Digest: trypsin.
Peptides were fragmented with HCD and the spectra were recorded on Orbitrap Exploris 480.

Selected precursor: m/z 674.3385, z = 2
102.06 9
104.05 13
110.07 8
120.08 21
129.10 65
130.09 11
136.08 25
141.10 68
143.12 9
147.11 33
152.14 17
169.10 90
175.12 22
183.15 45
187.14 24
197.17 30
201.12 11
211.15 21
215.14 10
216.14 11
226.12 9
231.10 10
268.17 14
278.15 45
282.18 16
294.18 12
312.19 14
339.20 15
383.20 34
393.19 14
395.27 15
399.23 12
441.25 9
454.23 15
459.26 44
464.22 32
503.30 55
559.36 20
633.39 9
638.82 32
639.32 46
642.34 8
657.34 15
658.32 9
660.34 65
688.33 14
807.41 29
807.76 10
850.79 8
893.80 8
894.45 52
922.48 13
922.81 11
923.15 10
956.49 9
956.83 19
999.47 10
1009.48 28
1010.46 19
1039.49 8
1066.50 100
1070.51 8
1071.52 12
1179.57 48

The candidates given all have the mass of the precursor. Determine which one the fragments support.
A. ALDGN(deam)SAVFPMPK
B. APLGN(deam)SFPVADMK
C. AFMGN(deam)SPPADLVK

APLGN(deam)SFPVADMK, option B. Match counts for b and y ions: 2 for A, 17 for B and 2 for C.

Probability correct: 0.99
Matched peaks: 104.05 Imm-M | 120.08 Imm-F | 129.10 y1-H2O+ | 130.09 y1-NH3+ | 141.10 a2+ | 147.11 y1+ | 169.10 b2+ | 183.15 PL-CO internal | 211.15 PL internal | 268.17 PLG internal | 278.15 y2+ | 282.18 b3+ | 339.20 b4+ | 383.20 PLGN(deam) internal | 393.19 y3+ | 454.23 b5+ | 464.22 y4+ | 638.82 y12++ | 639.32 y12++ iso1 | 642.34 y6-H2O+ | 660.34 y6+ | 688.33 b7+ | 807.41 y7+ | 894.45 y8+ | 1009.48 y9+ | 1066.50 y10+ | 1070.51 b11+ | 1179.57 y11+